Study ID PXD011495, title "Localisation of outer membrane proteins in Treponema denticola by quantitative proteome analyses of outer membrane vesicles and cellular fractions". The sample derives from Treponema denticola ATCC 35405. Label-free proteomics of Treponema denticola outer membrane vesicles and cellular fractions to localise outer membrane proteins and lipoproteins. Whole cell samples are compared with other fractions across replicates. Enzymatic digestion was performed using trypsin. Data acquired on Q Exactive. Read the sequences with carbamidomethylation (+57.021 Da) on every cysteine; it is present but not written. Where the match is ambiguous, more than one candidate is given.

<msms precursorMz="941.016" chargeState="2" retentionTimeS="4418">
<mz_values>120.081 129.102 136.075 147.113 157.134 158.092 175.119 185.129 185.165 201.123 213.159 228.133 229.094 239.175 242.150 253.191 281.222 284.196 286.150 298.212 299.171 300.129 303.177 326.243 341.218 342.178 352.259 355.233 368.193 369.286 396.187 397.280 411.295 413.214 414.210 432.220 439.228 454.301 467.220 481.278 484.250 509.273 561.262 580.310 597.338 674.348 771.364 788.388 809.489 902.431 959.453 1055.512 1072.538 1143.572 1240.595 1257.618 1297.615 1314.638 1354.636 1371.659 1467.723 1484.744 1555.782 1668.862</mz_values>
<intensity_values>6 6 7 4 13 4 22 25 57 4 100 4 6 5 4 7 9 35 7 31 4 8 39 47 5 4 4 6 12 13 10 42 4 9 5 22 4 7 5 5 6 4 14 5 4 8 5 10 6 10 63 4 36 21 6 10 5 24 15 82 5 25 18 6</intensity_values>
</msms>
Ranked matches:
1) IVIALGGNALGNNLEEQR | 99%
Modifications: none
Molecular formula: C80H137N25O27
Intensity explained: 87%
Protein match: Carbamate kinase (arcC, Q73JT3)
Order taken from the database: I1-V2
Matched peaks:
157.134,int(IA-CO)
158.092,y1-NH3
175.119,y1
185.129,int(IA)
185.165,a2
213.159,b2
228.133,int(NL)
229.094,int(NN)
242.150,int(ALG)
284.196,int(VIA)
286.150,y2-NH3
298.212,int(IAL)
299.171,int(NAL)
300.129,int(GGNA)
303.177,y2
326.243,b3
342.178,int(NNL)
355.233,int(IALG)
369.286,a4
397.280,b4
414.210,y3-H2O
432.220,y3
561.262,y4
674.348,y5
771.364,y6-NH3
788.388,y6
809.489,b9
902.431,y7
959.453,y8
1055.512,y9-NH3
1072.538,y9
1143.572,y10
1240.595,y11-NH3
1257.618,y11
1297.615,y12-NH3
1314.638,y12
1354.636,y13-NH3
1371.659,y13
1467.723,y14-NH3
1484.744,y14
1555.782,y15
1668.862,y16